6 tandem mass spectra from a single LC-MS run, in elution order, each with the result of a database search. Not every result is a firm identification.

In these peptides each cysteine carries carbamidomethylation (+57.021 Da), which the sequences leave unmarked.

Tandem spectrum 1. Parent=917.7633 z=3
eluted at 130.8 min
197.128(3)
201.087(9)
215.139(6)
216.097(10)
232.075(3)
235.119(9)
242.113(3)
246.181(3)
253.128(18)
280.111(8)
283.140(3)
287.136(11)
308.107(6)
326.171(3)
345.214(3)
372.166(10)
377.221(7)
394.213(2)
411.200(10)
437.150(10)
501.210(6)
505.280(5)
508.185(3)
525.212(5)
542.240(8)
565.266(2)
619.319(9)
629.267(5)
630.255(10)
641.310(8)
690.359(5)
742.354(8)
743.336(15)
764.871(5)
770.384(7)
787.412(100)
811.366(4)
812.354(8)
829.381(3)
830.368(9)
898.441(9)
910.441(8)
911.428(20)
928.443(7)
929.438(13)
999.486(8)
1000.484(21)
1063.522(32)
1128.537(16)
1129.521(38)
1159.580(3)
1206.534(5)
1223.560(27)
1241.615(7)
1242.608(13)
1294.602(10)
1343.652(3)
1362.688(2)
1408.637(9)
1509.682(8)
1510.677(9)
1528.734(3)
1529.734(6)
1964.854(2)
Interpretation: AYHEQ[Deamidated]LSVAEITNACFEPANQMVK, 0.95
Intensity explained: 82%
Bonds covered: 19 of 23
Precursor neutral mass: 2750.268 Da
Residues whose order the peaks leave open: A1-H3, F16-E17, V23-K24
Peaks accounted for: 246.181 = y2, 377.221 = y3, 505.280 = y4, 619.319 = y5, 690.359 = y6, 787.412 = y7, 394.213 = y7++, 1063.522 = y9, 1223.560 = y10, 1294.602 = y11, 1408.637 = y12, 1509.682 = y13, 372.166 = b3, 501.210 = b4, 630.255 = b5, 743.336 = b6, 830.368 = b7, 929.438 = b8, 1000.484 = b9, 1129.521 = b10, 565.266 = b10++, 1242.608 = b11, 1343.652 = b12, 1528.734 = b14, 764.871 = b14++, 1964.854 = b17, 770.384 = y7-NH3, 898.441 = y8-H2O, 1206.534 = y10-NH3, 812.354 = b7-H2O, 911.428 = b8-H2O, 197.128 = int IT-H2O, 201.087 = int AE, 215.139 = int IT, 216.097 = int TN, 232.075 = int AC, 280.111 = int CF-CO, 283.140 = int PAN, 287.136 = int TNA, 308.107 = int CF, 411.200 = int PANQ, 437.150 = int CFE, 508.185 = int ACFE, 542.240 = int PANQM, 641.310 = int PANQMV, 1510.677 = y13 13C

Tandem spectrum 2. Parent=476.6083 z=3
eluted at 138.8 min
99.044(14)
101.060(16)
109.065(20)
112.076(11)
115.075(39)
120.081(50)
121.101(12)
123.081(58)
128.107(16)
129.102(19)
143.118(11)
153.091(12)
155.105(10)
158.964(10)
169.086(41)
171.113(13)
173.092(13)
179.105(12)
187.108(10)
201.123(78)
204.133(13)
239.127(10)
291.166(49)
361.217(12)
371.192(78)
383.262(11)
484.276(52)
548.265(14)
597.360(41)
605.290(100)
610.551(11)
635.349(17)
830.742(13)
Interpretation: [Formyl]-DVKLLLLGAGESGK, 0.90
Intensity explained: 45%
Bonds covered: 7 of 13
Protein match: Guanine nucleotide-binding protein G(o) subunit alpha (Gnao1, P18872)
Position in protein: 33-46
Precursor neutral mass: 1426.803 Da
Residues whose order the peaks leave open: D1-K3, A9-E11, G13-K14
Peaks accounted for: 204.133 = y2, 291.166 = y3, 548.265 = y6, 605.290 = y7, 371.192 = b3, 484.276 = b4, 597.360 = b5, 129.102 = y1-H2O, 187.108 = y2-NH3, 143.118 = int LG-CO, 171.113 = int LG

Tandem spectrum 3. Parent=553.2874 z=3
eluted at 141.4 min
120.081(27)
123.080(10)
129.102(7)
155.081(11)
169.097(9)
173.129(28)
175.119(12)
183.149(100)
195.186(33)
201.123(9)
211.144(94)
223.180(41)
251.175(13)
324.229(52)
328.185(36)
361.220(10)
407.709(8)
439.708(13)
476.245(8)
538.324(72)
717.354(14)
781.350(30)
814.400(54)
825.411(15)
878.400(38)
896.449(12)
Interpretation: [Delta:H(2)C(2)]-AILVDLEPGTM[Oxidation]DSVR, 0.85
Intensity explained: 66%
Bonds covered: 8 of 14
Precursor neutral mass: 1656.840 Da
Residues whose order the peaks leave open: A1-I2, V4-D5, L6-E7, G9-M11, S13-V14
Peaks accounted for: 175.119 = y1, 361.220 = y3, 476.245 = y4, 781.350 = y7, 878.400 = y8, 439.708 = y8++, 211.144 = b2, 324.229 = b3, 538.324 = b5, 717.354 = y7-CH4SO, 407.709 = y8-CH4SO++, 183.149 = a2, 155.081 = int PG, 328.185 = int LVD

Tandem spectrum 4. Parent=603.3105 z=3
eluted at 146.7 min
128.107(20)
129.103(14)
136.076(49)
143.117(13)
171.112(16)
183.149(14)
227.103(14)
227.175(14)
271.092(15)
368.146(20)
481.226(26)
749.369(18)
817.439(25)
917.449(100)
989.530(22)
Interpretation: [Delta:H(2)C(2)]-EDPLLTPVPASENPFR, 0.40
Precursor neutral mass: 1806.910 Da
Peaks accounted for: 749.369 = y6, 917.449 = y8, 271.092 = b2, 368.146 = b3, 481.226 = b4, 227.175 = int LL

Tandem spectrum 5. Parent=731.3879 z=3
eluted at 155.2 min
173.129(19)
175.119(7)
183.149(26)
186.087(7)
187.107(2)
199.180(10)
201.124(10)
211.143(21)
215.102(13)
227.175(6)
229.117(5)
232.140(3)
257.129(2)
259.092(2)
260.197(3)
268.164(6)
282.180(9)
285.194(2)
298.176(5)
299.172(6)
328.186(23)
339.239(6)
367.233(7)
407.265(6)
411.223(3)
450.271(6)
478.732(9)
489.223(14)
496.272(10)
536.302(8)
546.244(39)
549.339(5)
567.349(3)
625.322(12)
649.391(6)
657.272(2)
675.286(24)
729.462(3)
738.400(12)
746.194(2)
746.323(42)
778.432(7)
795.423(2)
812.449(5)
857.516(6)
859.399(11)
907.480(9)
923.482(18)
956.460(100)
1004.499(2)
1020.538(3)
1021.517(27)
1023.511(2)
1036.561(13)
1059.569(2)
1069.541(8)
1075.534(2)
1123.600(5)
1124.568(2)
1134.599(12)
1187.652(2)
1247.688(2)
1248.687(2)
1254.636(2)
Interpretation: SLPLGVEELGQLPLAEGPCGR, 0.99
Intensity explained: 64%
Bonds covered: 11 of 20
Protein match: Regulator of G-protein signaling 14 (Rgs14, P97492)
Position in protein: 218-238
Precursor neutral mass: 2191.142 Da
Residues whose order the peaks leave open: S1-L2, L4-V6, E7-Q11, P13-L14, P18-C19
Peaks accounted for: 175.119 = y1, 232.140 = y2, 489.223 = y4, 546.244 = y5, 675.286 = y6, 746.323 = y7, 956.460 = y9, 478.732 = y9++, 1069.541 = y10, 201.124 = b2, 298.176 = b3, 567.349 = b6, 1123.600 = b11, 657.272 = y6-H2O, 450.271 = b5-H2O, 549.339 = b6-H2O, 173.129 = a2, 183.149 = int LP-CO, 186.087 = int GQ, 211.143 = int LP, 229.117 = int VE, 259.092 = int EE, 268.164 = int PLG, 282.180 = int PLA, 299.172 = int LGQ, 367.233 = int PLGV, 411.223 = int PLAE, 496.272 = int PLGVE, 625.322 = int PLGVEE

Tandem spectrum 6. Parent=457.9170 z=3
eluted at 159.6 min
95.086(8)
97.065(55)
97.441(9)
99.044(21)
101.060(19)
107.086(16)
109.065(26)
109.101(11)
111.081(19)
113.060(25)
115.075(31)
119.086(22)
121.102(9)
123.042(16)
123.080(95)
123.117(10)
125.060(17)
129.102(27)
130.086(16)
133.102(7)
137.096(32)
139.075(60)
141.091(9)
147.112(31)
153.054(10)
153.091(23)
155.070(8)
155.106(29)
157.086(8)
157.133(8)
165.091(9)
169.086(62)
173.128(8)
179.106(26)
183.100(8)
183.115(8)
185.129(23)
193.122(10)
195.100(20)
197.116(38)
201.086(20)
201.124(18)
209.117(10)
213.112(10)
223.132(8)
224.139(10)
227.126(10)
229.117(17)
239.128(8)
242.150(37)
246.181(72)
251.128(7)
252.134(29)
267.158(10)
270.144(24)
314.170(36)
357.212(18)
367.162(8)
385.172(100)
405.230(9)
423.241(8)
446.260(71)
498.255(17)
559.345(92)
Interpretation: [Acetyl]-NLDLDSIIAEVK, 0.85
Intensity explained: 38%
Bonds covered: 7 of 11
Precursor neutral mass: 1370.729 Da
Residues whose order the peaks leave open: N1-L2, D5-I7, A9-E10
Peaks accounted for: 147.112 = y1, 246.181 = y2, 446.260 = y4, 559.345 = y5, 270.144 = b2, 385.172 = b3, 498.255 = b4, 129.102 = y1-H2O, 130.086 = y1-NH3, 357.212 = y3-H2O, 252.134 = b2-H2O, 367.162 = b3-H2O, 242.150 = a2, 314.170 = int IAE

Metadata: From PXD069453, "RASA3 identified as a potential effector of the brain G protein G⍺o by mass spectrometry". The sample was sourced from Mus musculus. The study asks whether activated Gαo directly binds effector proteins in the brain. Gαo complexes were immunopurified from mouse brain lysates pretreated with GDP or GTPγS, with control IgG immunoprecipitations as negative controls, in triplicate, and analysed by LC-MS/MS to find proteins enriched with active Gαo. Experimental condition: material: whole brain lysate immunoprecipitate; treatment: anti-Gαo IP, GDP; dose: 100 µM nucleotide; extract: gel plug in-gel tryptic digest. Peptides were produced with trypsin as the protease. Instrument for these spectra: Q Exactive Plus.